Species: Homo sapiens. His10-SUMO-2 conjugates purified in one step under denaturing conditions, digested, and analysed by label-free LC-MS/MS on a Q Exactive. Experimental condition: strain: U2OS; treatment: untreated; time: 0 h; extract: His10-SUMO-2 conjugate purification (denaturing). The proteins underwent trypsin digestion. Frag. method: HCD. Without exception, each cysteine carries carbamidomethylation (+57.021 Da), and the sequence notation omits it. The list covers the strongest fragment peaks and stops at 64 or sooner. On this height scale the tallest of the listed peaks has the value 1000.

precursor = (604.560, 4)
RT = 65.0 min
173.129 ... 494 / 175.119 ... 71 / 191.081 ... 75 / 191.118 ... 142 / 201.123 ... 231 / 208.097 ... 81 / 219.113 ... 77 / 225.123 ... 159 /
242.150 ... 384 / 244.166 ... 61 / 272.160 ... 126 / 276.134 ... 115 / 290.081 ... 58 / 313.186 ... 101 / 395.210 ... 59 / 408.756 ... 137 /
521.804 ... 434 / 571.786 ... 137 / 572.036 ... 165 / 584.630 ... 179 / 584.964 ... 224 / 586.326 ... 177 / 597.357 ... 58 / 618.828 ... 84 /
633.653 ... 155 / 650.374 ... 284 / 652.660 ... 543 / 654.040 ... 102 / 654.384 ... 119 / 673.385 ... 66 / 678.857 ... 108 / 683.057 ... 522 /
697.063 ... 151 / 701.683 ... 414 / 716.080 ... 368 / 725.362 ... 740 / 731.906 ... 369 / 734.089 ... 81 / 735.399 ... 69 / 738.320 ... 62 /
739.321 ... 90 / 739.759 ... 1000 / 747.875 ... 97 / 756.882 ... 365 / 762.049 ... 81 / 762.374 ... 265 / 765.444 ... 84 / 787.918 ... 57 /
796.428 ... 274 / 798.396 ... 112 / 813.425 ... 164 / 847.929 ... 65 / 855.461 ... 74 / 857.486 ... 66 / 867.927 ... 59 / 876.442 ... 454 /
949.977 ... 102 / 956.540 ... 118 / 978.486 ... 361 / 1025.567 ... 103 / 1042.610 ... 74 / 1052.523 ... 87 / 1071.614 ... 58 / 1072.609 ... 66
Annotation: y1 = 175.119, int. AF-28 = 191.118, int. AF = 219.113, b2-17 = 225.123, b2 = 242.150, int. AFG = 276.134, int. CE = 290.081, b3 = 313.186, y7^2 = 408.756, y9^2 = 521.804, y14^3 = 584.630, y14^3 isotope = 584.964, y10^2 = 586.326, y15^3 = 633.653, y11^2 = 650.374, y16^3 = 652.660, y17^3 = 701.683, y18^3 = 725.362, y12^2 = 731.906, y13-17^2 = 787.918, y13^2 = 796.428, y14-17^2 = 867.927, y14^2 = 876.442, y15^2 = 949.977, y16^2 = 978.486, y9-17 = 1025.567, y9 = 1042.610
Proposed sequence: LQAFGFCEYKEPESTLRALR
How sure: 0.99
Runners-up: none found
Modified residues: only the fixed ones; Theoretical neutral mass: 2414.2053 Da; Share of listed intensity explained: 51%; Protein match: RNA-binding protein 25 (RBM25, P49756); Organism: Homo sapiens; Measured neutral mass: 2414.211 Da; Order taken from the database: L1-Q2, P12-E13, S14-L19